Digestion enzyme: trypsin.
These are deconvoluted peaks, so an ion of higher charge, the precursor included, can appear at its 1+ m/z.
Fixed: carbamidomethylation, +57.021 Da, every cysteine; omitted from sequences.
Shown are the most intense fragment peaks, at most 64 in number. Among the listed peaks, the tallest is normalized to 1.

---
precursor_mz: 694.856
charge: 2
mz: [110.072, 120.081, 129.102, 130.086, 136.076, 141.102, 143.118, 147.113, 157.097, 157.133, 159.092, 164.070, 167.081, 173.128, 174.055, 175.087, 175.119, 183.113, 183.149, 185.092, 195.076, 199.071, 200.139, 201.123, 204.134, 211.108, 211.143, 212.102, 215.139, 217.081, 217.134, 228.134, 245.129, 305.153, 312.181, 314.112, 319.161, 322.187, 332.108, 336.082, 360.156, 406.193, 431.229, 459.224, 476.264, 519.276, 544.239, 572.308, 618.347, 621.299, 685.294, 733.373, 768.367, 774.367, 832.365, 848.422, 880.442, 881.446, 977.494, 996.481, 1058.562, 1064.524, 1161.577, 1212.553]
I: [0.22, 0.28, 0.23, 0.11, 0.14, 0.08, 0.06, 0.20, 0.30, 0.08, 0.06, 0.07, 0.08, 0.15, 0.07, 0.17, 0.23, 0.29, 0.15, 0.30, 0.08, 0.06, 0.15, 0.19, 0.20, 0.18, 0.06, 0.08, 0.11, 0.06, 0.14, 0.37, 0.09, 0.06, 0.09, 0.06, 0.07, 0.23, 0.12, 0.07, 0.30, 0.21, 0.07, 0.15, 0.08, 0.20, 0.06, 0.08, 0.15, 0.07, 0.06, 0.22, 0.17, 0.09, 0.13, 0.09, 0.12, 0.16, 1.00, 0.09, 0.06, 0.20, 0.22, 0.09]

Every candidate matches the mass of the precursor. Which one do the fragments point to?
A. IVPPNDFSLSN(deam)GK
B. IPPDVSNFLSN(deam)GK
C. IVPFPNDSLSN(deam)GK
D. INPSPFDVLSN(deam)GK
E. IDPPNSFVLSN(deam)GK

D = INPSPFDVLSN(deam)GK.

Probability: 99%
Fragment assignments:
imm. F	120.081
y1-H2O	129.102
y1-NH3	130.086
y1	147.113
a2	200.139
y2	204.134
b2-NH3	211.108
b2	228.134
y3	319.161
int PFD	360.156
y4	406.193
int PFDV	459.224
y5	519.276
int PSPFD	544.239
int PFDVL	572.308
y6	618.347
y7	733.373
y8	880.442
y9	977.494
y10	1064.524
y11	1161.577